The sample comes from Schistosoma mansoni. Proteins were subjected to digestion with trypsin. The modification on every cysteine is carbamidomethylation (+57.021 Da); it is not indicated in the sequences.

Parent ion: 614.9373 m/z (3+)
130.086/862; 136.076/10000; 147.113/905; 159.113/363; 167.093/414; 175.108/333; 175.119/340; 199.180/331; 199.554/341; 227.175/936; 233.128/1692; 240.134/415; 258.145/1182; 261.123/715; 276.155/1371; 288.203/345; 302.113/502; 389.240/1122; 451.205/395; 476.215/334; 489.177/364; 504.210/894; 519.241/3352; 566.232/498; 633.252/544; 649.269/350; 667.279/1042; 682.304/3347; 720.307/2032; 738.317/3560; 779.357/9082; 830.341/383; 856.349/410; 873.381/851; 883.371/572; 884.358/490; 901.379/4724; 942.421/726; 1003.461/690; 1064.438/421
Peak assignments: 147.11: y1, 276.16: y2, 519.24: y5, 682.30: y6, 779.36: y7, 942.42: y8, 451.21: b5, 566.23: b6, 667.28: b7, 738.32: b8, 901.38: b9, 1064.44: b10, 130.09: y1-NH3, 258.15: y2-H2O, 649.27: b7-H2O, 720.31: b8-H2O, 883.37: b9-H2O, 884.36: b9-NH3, 873.38: a9, 233.13: int(YP-CO), 261.12: int(YP), 504.21: int(PYGGE), 633.25: int(PYGGEE), 136.08: Y immonium
Peptide matches:
1) AANGHDTAYYPYGGEEK, probability 99%
Elemental formula: C81H111N21O29; Calculated mass: 1841.7857 Da; Explained intensity: 87%; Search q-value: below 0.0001; Measured neutral mass: 1841.790 Da